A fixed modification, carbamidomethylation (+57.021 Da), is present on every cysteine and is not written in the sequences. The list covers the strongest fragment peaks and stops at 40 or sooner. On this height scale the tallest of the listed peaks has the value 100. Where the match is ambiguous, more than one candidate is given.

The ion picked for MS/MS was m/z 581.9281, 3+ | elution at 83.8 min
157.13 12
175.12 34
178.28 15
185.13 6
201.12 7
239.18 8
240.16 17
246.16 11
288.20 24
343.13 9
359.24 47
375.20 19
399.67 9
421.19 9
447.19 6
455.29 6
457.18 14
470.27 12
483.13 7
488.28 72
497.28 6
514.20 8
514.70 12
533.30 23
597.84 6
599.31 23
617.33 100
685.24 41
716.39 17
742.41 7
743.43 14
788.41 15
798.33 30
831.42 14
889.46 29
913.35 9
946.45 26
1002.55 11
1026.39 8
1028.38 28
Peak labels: 617.33 -> y5; 488.28 -> y4; 359.24 -> y3; 685.24 -> b6; 175.12 -> y1; 798.33 -> b7; 1028.38 -> b9; 946.45 -> y8; 288.20 -> y2; 599.31 -> y5-H2O; 716.39 -> y6; 831.42 -> y7; 470.27 -> y4-H2O; 157.13 -> a2; 913.35 -> b8; 483.13 -> int D[Cation:Al]IDD; 185.13 -> b2; 447.19 -> b4
Possible peptides:
1. LADM[Oxidation]VDIDDVEEALR with an aluminium ion in place of three protons (+23.958 Da); the site is not settled (confidence 90%)

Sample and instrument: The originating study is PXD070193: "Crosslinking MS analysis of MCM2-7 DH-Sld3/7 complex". The sample was prepared from Saccharomyces cerevisiae. Conditions of this sample: run type: fraction series; material: purified MCM2-7 double hexamer-Sld3/Sld7 protein complex; treatment: BS3 crosslinking; dose: 5 mM BS3; extract: tryptic peptides, size exclusion enriched crosslinked peptides; fraction: SEC fraction 9. Cleaved with trypsin. The instrument used was Orbitrap Fusion Lumos.